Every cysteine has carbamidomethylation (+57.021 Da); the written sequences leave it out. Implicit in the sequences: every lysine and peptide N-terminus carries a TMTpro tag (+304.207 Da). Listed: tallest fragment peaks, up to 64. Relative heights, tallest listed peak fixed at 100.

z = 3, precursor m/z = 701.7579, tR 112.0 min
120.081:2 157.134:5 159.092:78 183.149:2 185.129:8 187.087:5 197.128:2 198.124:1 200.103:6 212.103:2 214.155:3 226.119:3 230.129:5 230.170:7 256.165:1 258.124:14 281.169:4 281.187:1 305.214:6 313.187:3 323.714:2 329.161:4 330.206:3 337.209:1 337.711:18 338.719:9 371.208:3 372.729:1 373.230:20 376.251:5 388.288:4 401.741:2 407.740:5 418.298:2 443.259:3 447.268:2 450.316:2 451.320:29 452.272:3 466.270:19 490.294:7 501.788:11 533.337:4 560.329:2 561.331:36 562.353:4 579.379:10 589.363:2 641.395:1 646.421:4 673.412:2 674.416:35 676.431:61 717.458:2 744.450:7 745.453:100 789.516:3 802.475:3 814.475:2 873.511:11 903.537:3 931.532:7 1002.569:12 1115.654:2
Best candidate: ANAIAWALAQIPQK 99%
Monoisotopic mass: 2102.2497 Da
Mass error: +1.0 ppm
Bonds covered: 12 of 13
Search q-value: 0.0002
Identified fragments: 157.13 int(AI-CO), 159.09 immonium W, 185.13 int(AI), 198.12 int(PQ-CO), 200.10 int(AQ), 226.12 int(PQ), 230.13 int(AW-CO), 256.17 int(AIA), 258.12 int(AW), 305.21 tag ion, 313.19 int(LAQ), 329.16 int(AWA), 330.21 y3-NH3^2+, 338.72 y3^2+, 371.21 int(IAW), 376.25 b1, 451.32 y1, 490.29 b2, 533.34 a3, 561.33 b3, 562.35 y2-NH3, 579.38 y2, 646.42 a4, 674.42 b4, 676.43 y3, 717.46 a5, 745.45 b5, 789.52 y4, 903.54 a6, 931.53 b6, 1002.57 b7, 1115.65 b8

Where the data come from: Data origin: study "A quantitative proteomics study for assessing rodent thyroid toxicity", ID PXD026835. Sampled organism(s): Rattus norvegicus. Male Wistar rats were fed the direct thyroid toxicant propylthiouracil or the indirect toxicant phenytoin at two doses for 2 or 4 weeks, or 4 weeks plus 2 weeks recovery, with vehicle-diet controls, to study thyroid toxicity by multi-omics. Liver and thyroid proteomes were measured in TMTpro 16-plex mixes, each combining treatment groups, controls and a pooled reference. The runs here are the two fractions of one liver TMT mix. Experimental condition: strain: Wistar (RjHan:WI), male; material: liver; fraction: 1. The proteins underwent trypsin digestion. Instrument = Q Exactive HF; fragmentation = HCD.